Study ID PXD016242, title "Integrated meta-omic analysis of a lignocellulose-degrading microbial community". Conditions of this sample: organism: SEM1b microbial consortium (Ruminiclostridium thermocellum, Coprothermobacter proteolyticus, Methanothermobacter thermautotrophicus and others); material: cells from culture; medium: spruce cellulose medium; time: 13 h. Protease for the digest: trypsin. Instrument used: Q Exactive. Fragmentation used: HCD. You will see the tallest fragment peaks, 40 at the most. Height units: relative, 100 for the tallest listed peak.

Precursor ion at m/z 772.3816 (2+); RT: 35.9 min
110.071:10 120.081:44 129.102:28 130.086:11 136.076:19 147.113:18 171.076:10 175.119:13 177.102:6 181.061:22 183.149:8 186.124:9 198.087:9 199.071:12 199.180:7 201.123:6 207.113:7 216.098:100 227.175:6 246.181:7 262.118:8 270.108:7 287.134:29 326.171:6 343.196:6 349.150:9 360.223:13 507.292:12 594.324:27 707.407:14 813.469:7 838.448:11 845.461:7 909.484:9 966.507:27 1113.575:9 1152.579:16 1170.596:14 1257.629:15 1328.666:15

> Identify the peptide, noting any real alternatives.
SQASGFGAMISFNVK
P(correct): 99%

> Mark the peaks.
imm F = 120.081, y1-H2O = 129.102, y1-NH3 = 130.086, y1 = 147.113, b2-H2O = 198.087, b2-NH3 = 199.071, int. IS = 201.123, b2 = 216.098, y2 = 246.181, int. FN = 262.118, b3-NH3 = 270.108, b3 = 287.134, y3-NH3 = 343.196, int. SFN = 349.150, y3 = 360.223, y4 = 507.292, y5 = 594.324, y6 = 707.407, y7 = 838.448, y8 = 909.484, y9 = 966.507, y10 = 1113.575, y11-H2O = 1152.579, y11 = 1170.596, y12 = 1257.629, y13 = 1328.666

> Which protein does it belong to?
Cys/Met metabolism pyridoxal-phosphate-dependent protein (Cthe_2799, A3DJ69, Acetivibrio thermocellus), residues 297 to 311.